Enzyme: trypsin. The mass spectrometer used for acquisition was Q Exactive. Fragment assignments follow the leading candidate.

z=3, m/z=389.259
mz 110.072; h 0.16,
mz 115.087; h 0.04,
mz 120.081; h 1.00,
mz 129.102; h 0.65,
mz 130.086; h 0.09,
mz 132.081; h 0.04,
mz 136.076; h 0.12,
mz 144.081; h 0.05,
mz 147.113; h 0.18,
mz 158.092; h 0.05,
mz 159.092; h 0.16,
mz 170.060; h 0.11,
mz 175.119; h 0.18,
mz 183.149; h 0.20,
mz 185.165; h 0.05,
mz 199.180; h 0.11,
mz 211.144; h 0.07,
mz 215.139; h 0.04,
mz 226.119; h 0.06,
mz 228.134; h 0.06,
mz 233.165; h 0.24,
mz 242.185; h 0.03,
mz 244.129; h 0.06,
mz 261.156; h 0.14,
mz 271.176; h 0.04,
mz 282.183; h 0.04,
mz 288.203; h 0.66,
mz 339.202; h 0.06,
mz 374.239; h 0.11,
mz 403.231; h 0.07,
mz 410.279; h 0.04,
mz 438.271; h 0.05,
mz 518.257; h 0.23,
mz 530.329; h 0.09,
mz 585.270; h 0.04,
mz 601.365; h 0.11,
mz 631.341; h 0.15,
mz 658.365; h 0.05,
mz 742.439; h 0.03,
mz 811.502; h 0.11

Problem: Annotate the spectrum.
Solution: 129.102: y1-H2O, 130.086: y1-NH3, 147.113: y1, 199.180: a2, 244.129: y2-NH3, 261.156: y2, 374.239: y3, 530.329: y5, 601.365: y6, 811.502: y8

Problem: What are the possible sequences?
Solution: ILKPIAGVLNK
Chance of being right: 99%

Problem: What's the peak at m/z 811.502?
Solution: The ion y8 gives the peak at m/z 811.502; it corresponds to the last 8 residues (PIAGVLNK), charge 1+.